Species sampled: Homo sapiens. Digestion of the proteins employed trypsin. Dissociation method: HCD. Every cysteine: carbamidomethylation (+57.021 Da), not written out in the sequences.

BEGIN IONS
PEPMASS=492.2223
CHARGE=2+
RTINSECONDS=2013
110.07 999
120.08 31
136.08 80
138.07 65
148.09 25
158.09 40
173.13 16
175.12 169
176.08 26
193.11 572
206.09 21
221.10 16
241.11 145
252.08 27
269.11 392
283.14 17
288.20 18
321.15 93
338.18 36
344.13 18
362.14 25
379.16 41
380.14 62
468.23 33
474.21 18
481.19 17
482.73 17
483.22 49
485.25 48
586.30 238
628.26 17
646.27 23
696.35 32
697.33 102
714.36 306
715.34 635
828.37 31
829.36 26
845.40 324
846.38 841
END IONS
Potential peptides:
1. HMQ[+0.9840]TFYR (prob. 99%)
PTMs: deamidation on Q3
Molecular formula: C44H62N12O12S
Calculated mass: 982.4331 Da
Mass error: -3.1 ppm
Explained intensity: 73%
Protein match: Lariat debranching enzyme (DBR1, Q9UK59)
Position in protein: 60-66
Precursor neutral mass: 982.430 Da
Matched peaks: 110.07 imm. H | 846.38 y6 | 715.34 y5 | 269.11 b2 | 586.30 y4 | 175.12 y1 | 241.11 a2 | 697.33 y5-H2O | 321.15 y2-NH3 | 136.08 imm. Y | 380.14 b3-H2O | 483.22 prec-H2O²⁺ | 485.25 y3 | 158.09 y1-NH3 | 338.18 y2 | 468.23 y3-NH3 | 120.08 imm. F | 828.37 y6-H2O | 829.36 y6-NH3 | 362.14 int(MQ[+0.9840]T) | 646.27 b5 | 344.13 int(MQ[+0.9840]T-H2O) | 481.19 b4-H2O | 628.26 b5-H2O